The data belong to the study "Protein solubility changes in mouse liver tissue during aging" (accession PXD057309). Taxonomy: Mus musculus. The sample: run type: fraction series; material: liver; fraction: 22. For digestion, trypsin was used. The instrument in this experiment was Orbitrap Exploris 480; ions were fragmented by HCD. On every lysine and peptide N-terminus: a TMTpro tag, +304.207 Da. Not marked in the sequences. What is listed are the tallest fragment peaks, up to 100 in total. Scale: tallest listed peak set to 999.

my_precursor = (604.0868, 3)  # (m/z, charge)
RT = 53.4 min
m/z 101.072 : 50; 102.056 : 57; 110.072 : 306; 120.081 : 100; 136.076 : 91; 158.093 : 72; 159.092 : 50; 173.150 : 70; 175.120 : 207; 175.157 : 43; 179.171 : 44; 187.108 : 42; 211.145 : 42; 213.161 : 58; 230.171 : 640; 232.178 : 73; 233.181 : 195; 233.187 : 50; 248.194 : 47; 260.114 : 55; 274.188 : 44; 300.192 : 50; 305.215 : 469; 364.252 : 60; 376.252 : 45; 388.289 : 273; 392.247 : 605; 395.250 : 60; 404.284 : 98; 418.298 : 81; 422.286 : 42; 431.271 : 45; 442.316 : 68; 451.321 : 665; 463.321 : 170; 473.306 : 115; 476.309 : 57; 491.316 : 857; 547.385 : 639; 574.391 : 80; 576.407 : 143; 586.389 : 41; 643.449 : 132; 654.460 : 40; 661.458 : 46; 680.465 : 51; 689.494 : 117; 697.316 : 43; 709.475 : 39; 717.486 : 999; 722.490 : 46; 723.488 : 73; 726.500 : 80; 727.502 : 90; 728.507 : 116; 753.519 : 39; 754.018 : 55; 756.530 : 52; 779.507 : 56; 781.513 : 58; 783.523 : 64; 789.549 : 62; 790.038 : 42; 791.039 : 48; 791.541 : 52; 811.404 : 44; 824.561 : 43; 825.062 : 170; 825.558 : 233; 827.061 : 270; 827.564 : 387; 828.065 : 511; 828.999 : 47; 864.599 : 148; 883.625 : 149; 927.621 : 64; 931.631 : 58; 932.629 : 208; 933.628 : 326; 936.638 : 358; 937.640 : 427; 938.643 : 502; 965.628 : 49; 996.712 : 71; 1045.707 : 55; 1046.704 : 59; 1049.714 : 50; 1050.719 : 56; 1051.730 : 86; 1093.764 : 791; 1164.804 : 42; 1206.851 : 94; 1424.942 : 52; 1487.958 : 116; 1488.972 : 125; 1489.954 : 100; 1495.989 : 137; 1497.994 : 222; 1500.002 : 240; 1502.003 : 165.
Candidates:
1) SVIIPIKK | very strong, 99%
Modified residues: only the fixed ones; Matched intensity: 40%; Bond coverage: 7 of 7; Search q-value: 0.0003; Protein match: DENN domain-containing protein 5B (Dennd5b, A2RSQ0)
Fragment matches:
305.215 → cleaved tag
364.252 → a1
392.247 → b1
442.316 → y2^2
451.321 → y1
463.321 → a2
473.306 → b2-H2O
491.316 → b2
547.385 → y4^2
576.407 → a3
586.389 → b3-H2O
643.449 → int PIK
680.465 → b7^2
689.494 → a4
717.486 → b4
756.530 → int IPIK
883.625 → y2
927.621 → b6
996.712 → y3
1093.764 → y4
1206.851 → y5